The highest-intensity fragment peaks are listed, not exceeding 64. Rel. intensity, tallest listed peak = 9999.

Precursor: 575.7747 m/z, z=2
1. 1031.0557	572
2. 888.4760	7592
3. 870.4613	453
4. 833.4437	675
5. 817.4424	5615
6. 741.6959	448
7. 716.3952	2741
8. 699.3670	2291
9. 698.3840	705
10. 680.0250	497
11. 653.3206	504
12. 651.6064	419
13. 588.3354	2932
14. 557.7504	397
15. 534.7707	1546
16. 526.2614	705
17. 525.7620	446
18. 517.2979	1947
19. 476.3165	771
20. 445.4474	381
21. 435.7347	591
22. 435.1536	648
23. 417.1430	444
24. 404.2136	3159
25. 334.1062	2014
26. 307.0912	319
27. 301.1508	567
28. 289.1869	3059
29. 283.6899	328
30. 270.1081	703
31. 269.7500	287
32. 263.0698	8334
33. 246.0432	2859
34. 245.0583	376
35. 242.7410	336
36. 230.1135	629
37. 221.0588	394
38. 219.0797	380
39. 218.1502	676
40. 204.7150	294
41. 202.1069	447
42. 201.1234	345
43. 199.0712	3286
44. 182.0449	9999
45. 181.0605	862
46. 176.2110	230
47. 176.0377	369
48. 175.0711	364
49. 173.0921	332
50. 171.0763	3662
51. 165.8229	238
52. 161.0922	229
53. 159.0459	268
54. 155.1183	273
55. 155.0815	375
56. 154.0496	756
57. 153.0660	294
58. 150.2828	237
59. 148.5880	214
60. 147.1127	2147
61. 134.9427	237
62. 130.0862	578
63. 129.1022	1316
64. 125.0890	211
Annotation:
m/z 129.1022: y1-H2O
m/z 130.0862: y1-NH3
m/z 147.1127: y1
m/z 155.0815: AT-H2O internal
m/z 173.0921: AT internal
m/z 199.0712: b2-CH4SO
m/z 201.1234: y2-NH3
m/z 218.1502: y2
m/z 219.0797: M(ox)A internal
m/z 230.1135: TQ internal
m/z 245.0583: b2-H2O
m/z 263.0698: b2
m/z 270.1081: b3-CH4SO
m/z 289.1869: y3
m/z 301.1508: ATQ internal
m/z 334.1062: b3
m/z 404.2136: y4
m/z 417.1430: b4-H2O
m/z 435.1536: b4
m/z 435.7347: y9-H2O 2+
m/z 517.2979: y5
m/z 588.3354: y6
m/z 698.3840: y7-H2O
m/z 699.3670: y7-NH3
m/z 716.3952: y7
m/z 817.4424: y8
m/z 870.4613: y9-H2O
m/z 888.4760: y9
Matches:
* DM(ox)ATQALDAAK	0.99
Modified residues: oxidation on M2 | Formula: C46H79N13O19S | Mass error: +1.1 ppm | Intensity explained: 64% | Bonds covered: 9 of 10 | Protein: Uncharacterized protein (THSYN_29630, A0A2K8UHS5) | Residues: 31-41 | Measured neutral mass: 1149.535 Da | Stretches of unproven order: D1-M2

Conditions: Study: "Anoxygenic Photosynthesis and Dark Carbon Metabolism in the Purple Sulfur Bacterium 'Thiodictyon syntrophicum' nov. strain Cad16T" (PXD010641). Organism: Candidatus Thiodictyon syntrophicum str. Cad16. Conditions of this sample: strain: Cad16T; genome: GCA_002813775.1; material: cells from in situ dialysis bag culture; medium: autotrophic Pfennig's medium II; setting: Lake Cadagno chemocline, in situ. The peptides result from digestion with trypsin. Peptides were fragmented with HCD and the spectra were recorded on Q Exactive.